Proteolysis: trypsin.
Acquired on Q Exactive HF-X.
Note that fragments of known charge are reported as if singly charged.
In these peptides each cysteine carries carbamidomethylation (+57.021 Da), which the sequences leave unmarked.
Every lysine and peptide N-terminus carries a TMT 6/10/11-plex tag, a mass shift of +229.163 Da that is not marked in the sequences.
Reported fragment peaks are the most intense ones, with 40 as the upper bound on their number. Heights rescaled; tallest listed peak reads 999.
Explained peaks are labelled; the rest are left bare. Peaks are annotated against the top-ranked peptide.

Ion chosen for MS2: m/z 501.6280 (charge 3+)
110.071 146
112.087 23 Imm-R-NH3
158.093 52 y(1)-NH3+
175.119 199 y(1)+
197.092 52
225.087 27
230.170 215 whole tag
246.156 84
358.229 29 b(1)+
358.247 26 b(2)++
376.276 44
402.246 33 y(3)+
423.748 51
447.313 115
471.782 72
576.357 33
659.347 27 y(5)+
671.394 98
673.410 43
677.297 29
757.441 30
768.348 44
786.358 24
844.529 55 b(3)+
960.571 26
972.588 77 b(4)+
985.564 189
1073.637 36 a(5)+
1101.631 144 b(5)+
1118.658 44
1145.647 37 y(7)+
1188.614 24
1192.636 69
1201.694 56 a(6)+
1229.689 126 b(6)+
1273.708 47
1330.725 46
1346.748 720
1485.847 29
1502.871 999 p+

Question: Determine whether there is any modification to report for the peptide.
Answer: None to report.

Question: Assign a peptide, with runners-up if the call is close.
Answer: QKEQEQVR
Est. probability: 0.99

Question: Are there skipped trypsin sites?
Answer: Missed cleavages: 1; C-terminal to K2.